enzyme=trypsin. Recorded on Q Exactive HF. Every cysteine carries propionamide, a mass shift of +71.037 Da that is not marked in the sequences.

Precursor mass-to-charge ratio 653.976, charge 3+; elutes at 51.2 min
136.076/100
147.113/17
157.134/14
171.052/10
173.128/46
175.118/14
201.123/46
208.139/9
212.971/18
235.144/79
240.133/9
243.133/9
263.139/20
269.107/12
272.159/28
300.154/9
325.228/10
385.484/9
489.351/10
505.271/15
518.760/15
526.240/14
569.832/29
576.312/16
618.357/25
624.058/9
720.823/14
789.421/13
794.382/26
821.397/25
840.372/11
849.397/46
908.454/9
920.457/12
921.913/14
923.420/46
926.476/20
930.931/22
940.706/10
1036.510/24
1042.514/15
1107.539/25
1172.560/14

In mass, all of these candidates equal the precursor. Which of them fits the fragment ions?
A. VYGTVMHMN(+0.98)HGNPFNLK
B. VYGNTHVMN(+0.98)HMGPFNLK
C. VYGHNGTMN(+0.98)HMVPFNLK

Answer: A
In terms of matched b and y ions, the counts are 9 for A, 5 for B and 5 for C.

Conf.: fairly high
Assignments:
136.076	imm. Y
235.144	a2
173.128	internal TV-CO
849.397	y15(2+)
201.123	internal TV
618.357	y5
930.931	y16(2+)
263.139	b2
926.476	y8
147.113	y1
921.913	y16-H2O(2+)
720.823	y12(2+)
1172.560	y10
789.421	y7
269.107	internal MH